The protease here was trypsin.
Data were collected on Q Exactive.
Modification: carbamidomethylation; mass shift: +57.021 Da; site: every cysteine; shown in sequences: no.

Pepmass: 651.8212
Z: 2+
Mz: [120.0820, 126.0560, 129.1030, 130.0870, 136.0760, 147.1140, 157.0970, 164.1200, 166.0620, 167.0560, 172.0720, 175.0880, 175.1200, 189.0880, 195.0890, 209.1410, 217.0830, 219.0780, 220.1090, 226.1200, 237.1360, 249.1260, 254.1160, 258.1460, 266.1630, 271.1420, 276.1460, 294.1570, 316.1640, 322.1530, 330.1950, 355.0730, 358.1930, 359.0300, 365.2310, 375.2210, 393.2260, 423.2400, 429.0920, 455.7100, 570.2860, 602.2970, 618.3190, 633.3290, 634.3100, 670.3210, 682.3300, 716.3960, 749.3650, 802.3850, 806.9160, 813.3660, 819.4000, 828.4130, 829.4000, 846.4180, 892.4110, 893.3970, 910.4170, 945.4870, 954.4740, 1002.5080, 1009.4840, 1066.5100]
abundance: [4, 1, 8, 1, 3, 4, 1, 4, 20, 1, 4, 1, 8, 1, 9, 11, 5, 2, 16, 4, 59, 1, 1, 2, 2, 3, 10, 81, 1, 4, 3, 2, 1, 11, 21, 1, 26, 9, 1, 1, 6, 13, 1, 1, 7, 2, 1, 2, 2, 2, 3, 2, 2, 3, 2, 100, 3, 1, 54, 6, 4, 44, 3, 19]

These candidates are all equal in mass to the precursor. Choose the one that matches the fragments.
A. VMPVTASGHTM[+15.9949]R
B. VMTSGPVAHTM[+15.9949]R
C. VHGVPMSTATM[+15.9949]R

Option: C; peptide: VHGVPMSTATM[+15.9949]R.

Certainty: 98%
Fragment annotation:
129.1030  GV-CO internal
157.0970  GV internal
175.1200  y1+
189.0880  ST internal
195.0890  HG internal
209.1410  a2+
237.1360  b2+
266.1630  a3+
276.1460  b3-H2O+
294.1570  b3+
322.1530  y2+
365.2310  a4+
375.2210  b4-H2O+
393.2260  b4+
455.7100  y8++
682.3300  y6+
749.3650  y7-CH4SO+
813.3660  y7+
846.4180  y8-CH4SO+
892.4110  y8-H2O+
893.3970  y8-NH3+
910.4170  y8+
945.4870  y9-CH4SO+
1002.5080  y10-CH4SO+
1009.4840  y9+
1066.5100  y10+